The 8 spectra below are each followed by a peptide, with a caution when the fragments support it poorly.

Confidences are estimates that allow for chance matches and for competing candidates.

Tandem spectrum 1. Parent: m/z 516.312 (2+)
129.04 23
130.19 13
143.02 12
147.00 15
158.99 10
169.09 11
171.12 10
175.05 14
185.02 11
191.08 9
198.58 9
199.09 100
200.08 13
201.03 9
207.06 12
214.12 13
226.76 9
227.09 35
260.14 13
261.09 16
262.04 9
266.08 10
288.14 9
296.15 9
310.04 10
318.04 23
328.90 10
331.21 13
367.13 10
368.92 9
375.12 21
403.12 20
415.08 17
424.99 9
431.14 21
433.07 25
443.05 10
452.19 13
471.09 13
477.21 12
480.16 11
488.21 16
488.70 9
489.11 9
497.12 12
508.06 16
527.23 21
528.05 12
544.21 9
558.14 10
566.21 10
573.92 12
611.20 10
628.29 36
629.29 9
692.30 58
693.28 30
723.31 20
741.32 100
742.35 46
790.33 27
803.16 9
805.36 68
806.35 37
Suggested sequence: IIIGM[Oxidation]LLDK, probability 99%
PTMs: oxidation on M5 | Chemical formula: C47H86N10O13S | Calculated mass: 1030.6097 Da | Share of listed intensity explained: 36%
Ions assigned:
m/z 129.04: y1-18
m/z 147.00: y1
m/z 199.09: a2
m/z 227.09: b2
m/z 262.04: y2
m/z 375.12: y3
m/z 403.12: y7^2
m/z 488.21: y4
m/z 544.21: b5
m/z 692.30: y6
m/z 693.28: y6 isotope
m/z 805.36: y7
m/z 806.35: y7 isotope

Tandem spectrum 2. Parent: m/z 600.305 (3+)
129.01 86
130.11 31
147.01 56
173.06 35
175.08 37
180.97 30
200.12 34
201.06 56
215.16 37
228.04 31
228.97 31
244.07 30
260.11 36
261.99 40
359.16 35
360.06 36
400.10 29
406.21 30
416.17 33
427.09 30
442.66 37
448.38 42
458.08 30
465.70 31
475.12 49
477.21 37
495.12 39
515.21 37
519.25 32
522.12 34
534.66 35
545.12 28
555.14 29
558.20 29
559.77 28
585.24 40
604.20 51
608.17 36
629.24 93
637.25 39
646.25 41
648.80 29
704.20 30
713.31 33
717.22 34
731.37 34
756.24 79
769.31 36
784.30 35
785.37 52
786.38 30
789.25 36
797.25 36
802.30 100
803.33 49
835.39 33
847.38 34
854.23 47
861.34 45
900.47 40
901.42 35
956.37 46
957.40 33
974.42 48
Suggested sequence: NM[Oxidation]IEHDLKAEQDVIK, probability 99%
PTMs: oxidation on M2 | Chemical formula: C76H127N21O27S | Calculated mass: 1797.8931 Da | Share of listed intensity explained: 30%
Ions assigned:
m/z 129.01: y1-18
m/z 147.01: y1
m/z 244.07: b2-18
m/z 260.11: y2
m/z 261.99: b2
m/z 359.16: y3
m/z 400.10: b10^3
m/z 465.70: y8^2
m/z 522.12: y9^2
m/z 534.66: b9^2
m/z 648.80: y11^2
m/z 704.20: y12-18^2 or y12-17^2
m/z 731.37: y6
m/z 756.24: b6
m/z 769.31: y13^2
m/z 802.30: y7
m/z 803.33: y7 isotope

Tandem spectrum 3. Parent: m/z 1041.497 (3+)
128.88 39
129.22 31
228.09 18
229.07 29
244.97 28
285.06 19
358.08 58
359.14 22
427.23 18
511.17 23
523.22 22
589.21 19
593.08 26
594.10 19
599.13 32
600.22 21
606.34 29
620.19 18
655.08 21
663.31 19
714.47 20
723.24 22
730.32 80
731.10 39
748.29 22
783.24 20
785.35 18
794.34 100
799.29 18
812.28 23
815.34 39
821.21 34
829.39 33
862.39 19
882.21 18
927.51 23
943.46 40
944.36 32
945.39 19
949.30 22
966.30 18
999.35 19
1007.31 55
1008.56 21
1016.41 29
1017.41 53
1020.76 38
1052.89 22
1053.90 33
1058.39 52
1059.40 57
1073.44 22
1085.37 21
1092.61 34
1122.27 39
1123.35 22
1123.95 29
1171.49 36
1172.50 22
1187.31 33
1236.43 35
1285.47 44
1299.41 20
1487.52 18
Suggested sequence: LDELKPFVDNQNSDSANLDNVMELM[Oxidation]VR, probability 80% / LDELKPFVDNQNSDSANLDNVM[Oxidation]ELMVR, probability 10%
The peaks do not settle the modification site.
Ions assigned, taking the likeliest candidate:
m/z 229.07: b2
m/z 358.08: b3
m/z 599.13: b5
m/z 663.31: y5
m/z 794.34: y6
m/z 799.29: b14-18^2
m/z 812.28: y14^2
m/z 815.34: a7
m/z 1007.31: y8
m/z 1058.39: b19^2
m/z 1122.27: y9
m/z 1123.35: y9 isotope
m/z 1171.49: b10
m/z 1172.50: b10 isotope

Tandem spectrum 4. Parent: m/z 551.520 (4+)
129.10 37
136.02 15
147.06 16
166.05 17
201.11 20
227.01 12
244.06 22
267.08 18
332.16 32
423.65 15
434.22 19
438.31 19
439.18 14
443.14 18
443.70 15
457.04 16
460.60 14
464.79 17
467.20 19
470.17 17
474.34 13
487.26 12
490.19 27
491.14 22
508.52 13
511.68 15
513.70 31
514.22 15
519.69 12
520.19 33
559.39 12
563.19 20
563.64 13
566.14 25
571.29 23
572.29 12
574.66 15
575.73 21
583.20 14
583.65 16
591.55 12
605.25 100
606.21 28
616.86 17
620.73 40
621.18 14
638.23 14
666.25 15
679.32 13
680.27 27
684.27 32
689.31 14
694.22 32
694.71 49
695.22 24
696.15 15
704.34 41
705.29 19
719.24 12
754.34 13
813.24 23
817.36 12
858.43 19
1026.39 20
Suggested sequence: HEAEVLKDQDPEQLHQMR, probability 99%
PTMs: none | Chemical formula: C92H147N29O32S | Calculated mass: 2202.0488 Da | Share of listed intensity explained: 16%
Ions assigned:
m/z 267.08: b2
m/z 434.22: y3
m/z 467.20: b4
m/z 520.19: y8^2
m/z 566.14: b5
m/z 571.29: y4
m/z 583.20: b10^2
m/z 666.25: y5-18
m/z 679.32: b6
m/z 684.27: y5

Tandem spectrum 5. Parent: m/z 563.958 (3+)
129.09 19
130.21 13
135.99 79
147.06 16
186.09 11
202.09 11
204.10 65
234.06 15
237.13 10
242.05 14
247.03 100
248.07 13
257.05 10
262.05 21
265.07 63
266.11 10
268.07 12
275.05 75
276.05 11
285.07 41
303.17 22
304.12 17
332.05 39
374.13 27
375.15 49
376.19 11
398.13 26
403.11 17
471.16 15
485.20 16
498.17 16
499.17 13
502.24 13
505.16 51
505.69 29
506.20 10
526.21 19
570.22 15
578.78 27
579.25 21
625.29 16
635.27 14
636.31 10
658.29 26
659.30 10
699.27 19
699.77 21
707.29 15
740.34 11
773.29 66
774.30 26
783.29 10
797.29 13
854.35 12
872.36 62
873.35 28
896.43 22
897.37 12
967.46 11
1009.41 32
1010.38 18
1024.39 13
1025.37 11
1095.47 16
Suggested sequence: EYGALFHVDGVQAVGK, probability 99%
PTMs: none | Chemical formula: C77H116N20O23 | Calculated mass: 1688.8522 Da | Share of listed intensity explained: 55%
Ions assigned:
m/z 135.99: Imm-Y
m/z 147.06: y1
m/z 204.10: y2
m/z 265.07: a2
m/z 275.05: b2-18
m/z 285.07: y3-18
m/z 303.17: y3
m/z 332.05: b3-18
m/z 374.13: y4
m/z 403.11: b4-18
m/z 485.20: y5-17
m/z 502.24: y5
m/z 505.16: y10^2
m/z 578.78: y11^2
m/z 635.27: y12^2
m/z 658.29: y7
m/z 659.30: y7 isotope
m/z 699.77: y14^2
m/z 773.29: y8
m/z 774.30: y8 isotope
m/z 872.36: y9
m/z 873.35: y9 isotope
m/z 1009.41: y10
m/z 1010.38: y10 isotope

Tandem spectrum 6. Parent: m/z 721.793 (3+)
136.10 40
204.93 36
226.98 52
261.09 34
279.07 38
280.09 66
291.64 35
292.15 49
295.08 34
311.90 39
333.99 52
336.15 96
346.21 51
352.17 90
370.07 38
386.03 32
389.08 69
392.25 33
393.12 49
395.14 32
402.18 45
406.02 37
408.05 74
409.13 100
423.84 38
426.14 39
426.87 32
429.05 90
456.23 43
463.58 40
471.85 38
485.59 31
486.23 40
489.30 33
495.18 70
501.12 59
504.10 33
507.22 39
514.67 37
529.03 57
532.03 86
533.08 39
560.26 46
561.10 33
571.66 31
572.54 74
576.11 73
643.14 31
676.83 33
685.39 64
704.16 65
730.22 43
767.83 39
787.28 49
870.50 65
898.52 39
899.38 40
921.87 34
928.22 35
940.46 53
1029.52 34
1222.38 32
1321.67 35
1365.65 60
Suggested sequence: LGLPVLHLPQLIALALGISPK, probability 90%
PTMs: none | Chemical formula: C104H179N25O24 | Calculated mass: 2162.3555 Da | Share of listed intensity explained: 9%
Ions assigned:
m/z 501.12: y5
m/z 685.39: y7
m/z 730.22: b7
m/z 940.46: b9 or y18^2
m/z 1365.65: b13

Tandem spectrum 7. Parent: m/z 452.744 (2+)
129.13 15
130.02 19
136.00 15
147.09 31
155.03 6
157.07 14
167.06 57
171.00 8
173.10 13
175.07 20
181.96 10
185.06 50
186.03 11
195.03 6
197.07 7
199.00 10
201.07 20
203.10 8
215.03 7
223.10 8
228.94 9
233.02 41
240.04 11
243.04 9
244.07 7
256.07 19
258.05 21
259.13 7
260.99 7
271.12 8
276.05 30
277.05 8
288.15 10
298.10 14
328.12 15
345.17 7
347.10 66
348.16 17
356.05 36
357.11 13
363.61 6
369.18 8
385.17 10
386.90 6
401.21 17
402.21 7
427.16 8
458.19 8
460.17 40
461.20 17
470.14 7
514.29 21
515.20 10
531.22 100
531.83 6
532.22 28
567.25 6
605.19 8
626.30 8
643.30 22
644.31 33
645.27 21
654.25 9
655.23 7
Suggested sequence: EMIALAEK, probability 99%
PTMs: none | Chemical formula: C39H69N9O13S | Calculated mass: 903.4736 Da | Share of listed intensity explained: 42%
Ions assigned:
m/z 130.02: y1-17
m/z 147.09: y1
m/z 233.02: a2
m/z 243.04: b2-18
m/z 258.05: y2-18
m/z 260.99: b2
m/z 276.05: y2
m/z 347.10: y3
m/z 356.05: b3-18
m/z 427.16: b4-18
m/z 460.17: y4
m/z 461.20: y4 isotope
m/z 531.22: y5
m/z 626.30: y6-18
m/z 644.31: y6

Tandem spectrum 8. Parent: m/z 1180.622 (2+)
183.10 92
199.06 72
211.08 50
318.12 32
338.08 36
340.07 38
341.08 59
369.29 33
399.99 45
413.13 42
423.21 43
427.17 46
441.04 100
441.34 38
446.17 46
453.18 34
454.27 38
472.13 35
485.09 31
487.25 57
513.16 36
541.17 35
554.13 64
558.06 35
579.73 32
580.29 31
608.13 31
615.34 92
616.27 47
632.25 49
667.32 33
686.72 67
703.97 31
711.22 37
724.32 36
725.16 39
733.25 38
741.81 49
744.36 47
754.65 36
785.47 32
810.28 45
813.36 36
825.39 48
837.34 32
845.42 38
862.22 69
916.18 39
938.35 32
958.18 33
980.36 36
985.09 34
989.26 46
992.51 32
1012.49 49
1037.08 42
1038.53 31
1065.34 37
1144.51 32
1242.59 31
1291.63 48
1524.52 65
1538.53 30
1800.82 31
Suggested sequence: TPIELLDTDAGTQQVYQLLNK, probability 90%
PTMs: none | Chemical formula: C104H170N26O36 | Calculated mass: 2359.2271 Da | Share of listed intensity explained: 19%
Ions assigned:
m/z 199.06: b2
m/z 441.04: b4
m/z 487.25: y4
m/z 554.13: b5
m/z 615.34: y5
m/z 616.27: y5 isotope
m/z 667.32: b6
m/z 1291.63: y11

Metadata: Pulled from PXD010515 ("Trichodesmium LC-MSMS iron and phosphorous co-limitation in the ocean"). Taxon: Trichodesmium erythraeum IMS101. Recorded for this sample: strain: IMS101. The sample was digested using trypsin. The data come from Orbitrap Fusion. Fragment tolerance: 0.5 m/z.